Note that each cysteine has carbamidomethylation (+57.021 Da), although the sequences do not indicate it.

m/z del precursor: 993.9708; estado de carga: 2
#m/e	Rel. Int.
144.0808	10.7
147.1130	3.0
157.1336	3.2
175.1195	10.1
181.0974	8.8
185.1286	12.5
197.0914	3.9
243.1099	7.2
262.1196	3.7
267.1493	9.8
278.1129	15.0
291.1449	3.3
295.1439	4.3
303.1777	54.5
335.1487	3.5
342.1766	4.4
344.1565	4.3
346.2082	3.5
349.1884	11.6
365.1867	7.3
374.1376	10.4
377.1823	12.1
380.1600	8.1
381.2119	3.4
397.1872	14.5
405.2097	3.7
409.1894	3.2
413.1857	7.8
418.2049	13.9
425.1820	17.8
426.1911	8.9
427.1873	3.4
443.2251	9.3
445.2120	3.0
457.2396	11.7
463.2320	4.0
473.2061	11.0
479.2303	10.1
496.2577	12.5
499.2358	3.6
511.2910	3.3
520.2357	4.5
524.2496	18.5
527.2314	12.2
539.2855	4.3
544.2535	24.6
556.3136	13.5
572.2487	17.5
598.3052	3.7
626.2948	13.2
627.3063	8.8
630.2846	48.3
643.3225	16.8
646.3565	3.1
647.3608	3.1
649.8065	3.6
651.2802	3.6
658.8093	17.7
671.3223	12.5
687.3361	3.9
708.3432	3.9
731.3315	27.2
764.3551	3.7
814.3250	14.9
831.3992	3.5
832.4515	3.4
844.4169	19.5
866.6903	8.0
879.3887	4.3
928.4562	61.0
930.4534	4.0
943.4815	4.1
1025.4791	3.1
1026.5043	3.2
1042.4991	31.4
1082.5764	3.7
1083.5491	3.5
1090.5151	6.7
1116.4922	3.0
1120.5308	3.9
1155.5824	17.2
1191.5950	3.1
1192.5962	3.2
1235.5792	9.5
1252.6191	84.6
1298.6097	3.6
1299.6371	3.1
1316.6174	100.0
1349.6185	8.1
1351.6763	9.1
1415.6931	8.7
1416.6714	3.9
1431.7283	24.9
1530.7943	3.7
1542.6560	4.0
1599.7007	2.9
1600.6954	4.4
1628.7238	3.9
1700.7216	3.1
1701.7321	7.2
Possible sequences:
  FFGGYVPEM[+15.9949]VLTPDDQR (prob. 0.99)
Modified residues: oxidation on M9
Molecular formula: C90H131N21O28S
Calculated monoisotopic mass: 1985.9193 Da
Precursor error: +3.9 ppm
Share of listed intensity explained: 52%
Backbone bonds with an ion: 12 of 16
From protein: Methionine--tRNA ligase, cytoplasmic (MARS1, P56192)
Location: 664-680
Observed mass: 1985.927 Da
Order not shown by the fragments: P7-E8, P13-D14
Ion assignments:
| m/z | ion |
|---|---|
| 175.1195 | y1 |
| 303.1777 | y2 |
| 418.2049 | y3 |
| 630.2846 | y5 |
| 731.3315 | y6 |
| 844.4169 | y7 |
| 943.4815 | y8 |
| 1090.5151 | y9 |
| 1316.6174 | y11 |
| 658.8093 | y11²⁺ |
| 1415.6931 | y12 |
| 708.3432 | y12²⁺ |
| 295.1439 | b2 |
| 409.1894 | b4 |
| 572.2487 | b5 |
| 671.3223 | b6 |
| 463.2320 | y8-H2O²⁺ |
| 1252.6191 | y11-CH4SO |
| 1298.6097 | y11-H2O |
| 649.8065 | y11-H2O²⁺ |
| 879.3887 | b8-H2O |
| 267.1493 | a2 |
| 544.2535 | a5 |
| 643.3225 | a6 |
| 262.1196 | internal FGG |
| 278.1129 | internal GGY |
| 374.1376 | internal PEM[+15.9949] |
| 377.1823 | internal GGYV |
| 425.1820 | internal FGGY |
| 473.2061 | internal VPEM[+15.9949] |
| 687.3361 | internal PEM[+15.9949]VLT |

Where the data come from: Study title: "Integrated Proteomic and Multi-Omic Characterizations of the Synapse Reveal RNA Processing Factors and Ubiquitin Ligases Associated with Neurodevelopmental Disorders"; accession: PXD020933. Species listed for the study: Homo sapiens and Mus musculus. Conditions of this sample: strain: hiPSC-derived induced neurons; material: induced neurons; time: 3 weeks; extract: postsynaptic density fraction. Enzyme: trypsin. Mass spectrometer: Q Exactive. Fragmentation method: HCD.